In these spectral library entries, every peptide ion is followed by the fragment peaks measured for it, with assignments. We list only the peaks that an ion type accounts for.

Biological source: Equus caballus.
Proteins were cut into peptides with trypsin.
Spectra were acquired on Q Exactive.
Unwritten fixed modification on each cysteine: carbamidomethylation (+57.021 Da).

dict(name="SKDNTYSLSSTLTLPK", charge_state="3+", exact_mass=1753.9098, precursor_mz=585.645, peak_list=[(129.103, 47, "y1-H2O+"), (130.087, 11, "y1-NH3+"), (136.076, 100, "immonium Y"), (147.113, 21, "y1+"), (173.129, 24, "SL-CO internal"), (187.145, 15, "TL-CO internal"), (201.124, 9, "SL internal"), (215.139, 13, "TL internal"), (216.134, 8, "b2+"), (226.155, 16, "y2-H2O+"), (244.166, 91, "y2+"), (357.250, 10, "y3+"), (458.299, 12, "y4+"), (528.242, 8, "b5-H2O+"), (672.430, 9, "y6+"), (759.461, 10, "y7+"), (778.337, 11, "b7-H2O+"), (846.494, 16, "y8+")])
Probability correct: 0.99

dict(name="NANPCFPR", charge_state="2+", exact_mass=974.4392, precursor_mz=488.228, peak_list=[(120.081, 84, "immonium F"), (158.093, 61, "a2+"), (169.061, 28, "b2-NH3+"), (175.119, 31, "y1+"), (186.088, 42, "b2+"), (255.146, 23, "y2-NH3+"), (258.091, 16, "PC internal"), (272.172, 26, "y2+"), (300.131, 9, "b3+"), (338.666, 26, "y5++"), (402.214, 10, "y3-NH3+"), (405.159, 10, "PCF internal"), (419.240, 20, "y3+"), (579.272, 17, "y4+"), (676.324, 100, "y5+"), (790.367, 32, "y6+")])
Probability correct: 0.99

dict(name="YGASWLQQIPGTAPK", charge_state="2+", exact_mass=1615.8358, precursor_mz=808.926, peak_list=[(101.072, 15, "immonium Q"), (129.103, 18, "y1-H2O+"), (130.087, 7, "y1-NH3+"), (136.076, 17, "immonium Y"), (147.113, 16, "y1+"), (159.092, 51, "immonium W"), (226.156, 13, "y2-H2O+"), (238.119, 9, "PGT-H2O internal"), (244.166, 59, "y2+"), (256.130, 12, "PGT internal"), (257.124, 12, "QQ internal"), (270.146, 13, "TAP internal"), (315.203, 14, "y3+"), (327.167, 28, "PGTA internal"), (552.315, 8, "y6-H2O+"), (570.326, 100, "y6+"), (683.409, 14, "y7+"), (811.467, 7, "y8+"), (922.505, 7, "y9-NH3+"), (939.525, 7, "y9+")])
Probability correct: 0.99